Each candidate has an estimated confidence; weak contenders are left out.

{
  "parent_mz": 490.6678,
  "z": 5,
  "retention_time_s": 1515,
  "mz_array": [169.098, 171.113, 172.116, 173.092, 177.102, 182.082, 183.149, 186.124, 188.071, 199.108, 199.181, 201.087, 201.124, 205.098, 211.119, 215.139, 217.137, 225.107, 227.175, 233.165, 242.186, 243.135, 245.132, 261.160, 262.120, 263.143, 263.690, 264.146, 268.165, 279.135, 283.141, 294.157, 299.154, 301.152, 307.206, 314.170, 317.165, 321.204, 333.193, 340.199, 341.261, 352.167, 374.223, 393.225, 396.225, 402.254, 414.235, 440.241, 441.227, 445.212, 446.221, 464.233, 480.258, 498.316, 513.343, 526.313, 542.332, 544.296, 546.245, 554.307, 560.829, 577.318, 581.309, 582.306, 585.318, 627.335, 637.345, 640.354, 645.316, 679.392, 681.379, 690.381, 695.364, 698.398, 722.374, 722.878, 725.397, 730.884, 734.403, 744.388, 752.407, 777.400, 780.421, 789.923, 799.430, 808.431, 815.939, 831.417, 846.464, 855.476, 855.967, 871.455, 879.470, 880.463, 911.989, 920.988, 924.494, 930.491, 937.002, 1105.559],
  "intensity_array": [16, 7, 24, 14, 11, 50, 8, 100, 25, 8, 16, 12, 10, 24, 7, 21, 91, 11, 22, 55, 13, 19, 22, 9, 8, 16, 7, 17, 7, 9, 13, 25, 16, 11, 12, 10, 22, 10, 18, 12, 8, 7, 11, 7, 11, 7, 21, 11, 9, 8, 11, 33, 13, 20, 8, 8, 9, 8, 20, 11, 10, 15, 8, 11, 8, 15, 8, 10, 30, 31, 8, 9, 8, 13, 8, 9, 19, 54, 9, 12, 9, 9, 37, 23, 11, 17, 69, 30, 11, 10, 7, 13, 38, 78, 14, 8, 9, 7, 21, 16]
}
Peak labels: y1 +Y at 182.082 | y6 at 679.392 | y6++ at 340.199 | y7 +E at 808.431 | y8 +A at 879.470 | y8++ at 440.241 | y10 +PE at 1105.559 | y12++ +RQ at 695.364 | y13++ +A at 730.884 | y14++ +V at 780.421 | y15++ +A at 815.939 | y15+++ at 544.296 | y16++ +E at 880.463 | y17++ +I at 937.002 | b2 +IF at 261.160 | b5 +GKM at 577.318 | y13-NH3++ at 722.374 | y16-H2O++ at 871.455 | a2 at 233.165 | internal-IEA at 314.170 | internal-GKM at 317.165 | internal-FGK at 333.193 | internal-MIEA at 445.212 | internal-FGKM at 464.233 | y13-NH3++ isotope at 722.878
Sequence: IFGKMIEAVARQPEAEGRVGKY
Estimated confidence: firm
Chemical formula: C109H177N31O31S
Calculated monoisotopic mass: 2448.2947 Da
Matched intensity: 36%
Cleavages seen: 12 of 21
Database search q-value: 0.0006
Species: Nitrospira moscoviensis
Observed mass: 2448.303 Da
Residues the ladder does not order: I1-F2, G3-M5, R11-Q12, P13-E14, G17-K21

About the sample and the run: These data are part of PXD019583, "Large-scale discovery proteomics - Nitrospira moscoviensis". Sample: Nitrospira moscoviensis. Experimental condition: strain: M-1; genome: NZ_CP011801.1; material: cells; medium: NOB mineral salts medium with nitrite; setting: membrane bioreactor, steady state; extract: membrane protein fraction (DDM solubilised). The digesting enzyme was chymotrypsin. Acquisition instrument: Q Exactive.